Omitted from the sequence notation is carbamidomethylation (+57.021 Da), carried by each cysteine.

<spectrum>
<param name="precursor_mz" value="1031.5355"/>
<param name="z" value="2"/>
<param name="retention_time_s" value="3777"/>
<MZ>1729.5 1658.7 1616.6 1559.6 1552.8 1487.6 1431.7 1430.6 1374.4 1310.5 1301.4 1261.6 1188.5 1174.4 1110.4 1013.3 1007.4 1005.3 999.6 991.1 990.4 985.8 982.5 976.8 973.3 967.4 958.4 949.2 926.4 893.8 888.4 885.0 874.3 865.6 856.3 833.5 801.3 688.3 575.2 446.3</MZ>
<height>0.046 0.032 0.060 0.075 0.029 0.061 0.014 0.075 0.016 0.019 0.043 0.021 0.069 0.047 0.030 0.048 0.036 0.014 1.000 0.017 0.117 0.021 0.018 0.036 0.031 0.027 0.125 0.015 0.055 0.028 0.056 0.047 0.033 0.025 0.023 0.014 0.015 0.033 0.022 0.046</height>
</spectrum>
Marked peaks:
y4+ 446.3
y5+ 575.2
y6+ 688.3
y7+ 801.3
y8+ 888.4
y10+ 1188.5
y12+ 1430.6
y13+ 1559.6
y14+ 1658.7
b7+ 874.3
b9+ 1174.4
b10+ 1261.6
b11+ 1374.4
b12+ 1487.6
b13+ 1616.6
y9-H2O+ 1007.4
b7-H2O+ 856.3
b16++ or y16++ 958.4
y12+ M+1 1431.7
Best candidate: M(ox)KQVEELYHSLLELGEK
Assignment confidence: 98%
Next best: none in contention
Modifications: oxidation on M1; Error: +5.4 ppm; Intensity explained: 34%; Bond coverage: 9 of 16; Protein: Spectrin alpha chain, non-erythrocytic 1 (SPTAN1, Q13813); Organism: Homo sapiens; Observed mass: 2061.056 Da

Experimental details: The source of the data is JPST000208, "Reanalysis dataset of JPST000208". Organism(s): Homo sapiens. Sample details: material: cultured cells; health: colorectal cancer; mixed cell lines: SW480 (non-metastatic) and SW620 (metastatic). Peptides were produced with trypsin as the protease. Note that the instrument was LTQ Orbitrap Velos. Low-resolution MS/MS; allow 0.5 m/z on fragment masses.